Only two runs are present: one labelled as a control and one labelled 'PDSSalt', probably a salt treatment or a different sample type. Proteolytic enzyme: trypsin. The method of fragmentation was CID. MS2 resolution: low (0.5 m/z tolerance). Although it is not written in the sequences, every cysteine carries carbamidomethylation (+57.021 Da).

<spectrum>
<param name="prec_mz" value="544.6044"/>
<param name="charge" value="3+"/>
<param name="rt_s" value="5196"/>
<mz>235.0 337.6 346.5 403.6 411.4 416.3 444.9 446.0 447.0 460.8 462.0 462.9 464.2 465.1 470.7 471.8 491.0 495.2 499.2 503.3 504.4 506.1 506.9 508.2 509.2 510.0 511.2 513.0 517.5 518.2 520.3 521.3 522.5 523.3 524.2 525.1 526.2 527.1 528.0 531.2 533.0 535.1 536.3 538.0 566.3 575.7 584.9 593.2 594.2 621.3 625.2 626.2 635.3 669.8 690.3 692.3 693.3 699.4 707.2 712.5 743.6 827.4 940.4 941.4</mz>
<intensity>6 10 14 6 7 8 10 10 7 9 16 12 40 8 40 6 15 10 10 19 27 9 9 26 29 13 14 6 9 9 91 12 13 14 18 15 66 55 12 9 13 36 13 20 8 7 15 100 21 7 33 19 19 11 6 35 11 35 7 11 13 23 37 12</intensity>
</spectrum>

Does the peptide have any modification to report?
Affirmative: oxidation on M13.

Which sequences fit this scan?
  SFQYVSDLVEGLM[Oxidation]K [very strong, 99%]

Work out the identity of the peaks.
m/z 235.0: b2
m/z 460.8: y8++
m/z 464.2: y4
m/z 465.1: y4 isotope
m/z 470.7: b8++
m/z 504.4: y9++
m/z 508.2: b4-H2O
m/z 509.2: b4-NH3
m/z 511.2: b9-H2O++
m/z 520.3: b9++
m/z 526.2: b4
m/z 575.7: b10-H2O++
m/z 584.9: b10++
m/z 593.2: y5
m/z 594.2: y5 isotope
m/z 625.2: b5
m/z 635.3: y11++
m/z 669.8: b12++
m/z 690.3: y12-H2O++
m/z 692.3: y6
m/z 693.3: y6 isotope
m/z 699.4: y12++
m/z 827.4: b7
m/z 940.4: b8
m/z 941.4: b8 isotope